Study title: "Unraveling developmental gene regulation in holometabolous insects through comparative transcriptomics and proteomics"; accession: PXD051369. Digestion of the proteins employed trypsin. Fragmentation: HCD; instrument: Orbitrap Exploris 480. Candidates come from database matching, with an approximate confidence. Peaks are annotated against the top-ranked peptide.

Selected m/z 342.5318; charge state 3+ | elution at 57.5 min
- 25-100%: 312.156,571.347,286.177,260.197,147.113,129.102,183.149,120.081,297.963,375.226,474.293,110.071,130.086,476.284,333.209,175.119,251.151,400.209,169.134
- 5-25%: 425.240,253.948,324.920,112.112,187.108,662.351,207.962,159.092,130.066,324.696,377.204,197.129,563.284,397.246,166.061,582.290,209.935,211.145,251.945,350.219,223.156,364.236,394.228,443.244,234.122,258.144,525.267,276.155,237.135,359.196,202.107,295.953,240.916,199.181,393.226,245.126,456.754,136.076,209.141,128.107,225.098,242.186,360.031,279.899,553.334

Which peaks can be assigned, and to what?
y1 147.113
y2 276.155
y3 377.204
y4 563.284
y5 662.351
y6^2 400.209
y7^2 456.754
b3 364.236
y1-18 129.102
y1-17 130.086
y2-18 258.144
y2-17^2 130.066
y3-18 359.196
a2 199.181
int(LHV) 350.219
H immonium 110.071
W immonium 159.092

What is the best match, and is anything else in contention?
LLHVWTEK 99%

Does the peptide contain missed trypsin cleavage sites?
Zero.

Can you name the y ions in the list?
y1, y2, y3, y4, y5, y6 and y7.